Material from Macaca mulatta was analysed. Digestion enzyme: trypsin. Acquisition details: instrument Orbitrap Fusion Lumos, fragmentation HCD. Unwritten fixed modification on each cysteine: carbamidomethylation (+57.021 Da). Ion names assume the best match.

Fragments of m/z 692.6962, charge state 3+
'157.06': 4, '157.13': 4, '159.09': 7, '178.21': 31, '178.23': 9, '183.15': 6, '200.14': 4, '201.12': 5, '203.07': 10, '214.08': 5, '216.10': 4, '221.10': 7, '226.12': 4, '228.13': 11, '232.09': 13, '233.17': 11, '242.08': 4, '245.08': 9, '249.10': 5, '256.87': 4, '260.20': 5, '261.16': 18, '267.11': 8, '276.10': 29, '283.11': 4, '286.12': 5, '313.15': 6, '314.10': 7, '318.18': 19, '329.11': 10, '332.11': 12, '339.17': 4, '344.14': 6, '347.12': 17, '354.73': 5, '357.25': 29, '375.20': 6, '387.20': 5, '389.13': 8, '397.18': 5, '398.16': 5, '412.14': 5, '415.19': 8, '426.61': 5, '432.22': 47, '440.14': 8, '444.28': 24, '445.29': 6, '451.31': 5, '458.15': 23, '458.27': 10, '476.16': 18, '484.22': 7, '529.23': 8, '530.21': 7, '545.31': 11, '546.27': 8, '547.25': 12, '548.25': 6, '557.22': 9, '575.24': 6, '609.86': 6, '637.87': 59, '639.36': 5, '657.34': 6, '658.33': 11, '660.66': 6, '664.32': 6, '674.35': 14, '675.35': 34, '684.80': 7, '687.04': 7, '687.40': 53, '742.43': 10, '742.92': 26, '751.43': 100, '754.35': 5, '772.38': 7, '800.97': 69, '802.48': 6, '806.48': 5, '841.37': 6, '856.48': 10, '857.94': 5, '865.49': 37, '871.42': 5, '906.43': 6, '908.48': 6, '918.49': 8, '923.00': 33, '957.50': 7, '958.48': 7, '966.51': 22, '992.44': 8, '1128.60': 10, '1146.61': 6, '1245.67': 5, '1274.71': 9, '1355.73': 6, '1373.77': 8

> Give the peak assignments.
260.20 [y2 +IK], 357.25 [y3 +P], 444.28 [y4 +S], 1274.71 [y11], 637.87 [y11(2+)], 687.40 [y12(2+) +V], 751.43 [y13(2+) +Q], 800.97 [y14(2+) +V], 865.49 [y15(2+) +E], 923.00 [y16(2+) +D], 966.51 [y17(2+) +S], 232.09 [b3 +SGS], 347.12 [b4 +D], 476.16 [b5 +E], 742.43 [y13-18(2+)], 742.92 [y13-17(2+)], 856.48 [y15-18(2+)], 957.50 [y17-18(2+)], 214.08 [b3-18], 329.11 [b4-18], 458.15 [b5-18], 557.22 [b6-18], 841.37 [b9-18], 200.14 [int. VQ-28], 201.12 [int. IS], 203.07 [int. SD], 228.13 [int. VQ], 245.08 [int. DE], 314.10 [int. SDE-18], 332.11 [int. SDE], 344.14 [int. DEV], 389.13 [int. GSDE]

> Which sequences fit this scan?
- SGSDEVQVGQQRTFISPIK, probability 99%

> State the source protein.
Complement C3 (C3, H9EXI6), residues 1571 to 1589 (shared; other genes: 1).

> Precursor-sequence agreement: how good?
m/z (calc) = 692.6955; error = +1.0 ppm.

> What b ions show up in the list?
b3, b4 and b5.

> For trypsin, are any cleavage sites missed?
1 altogether: after R12.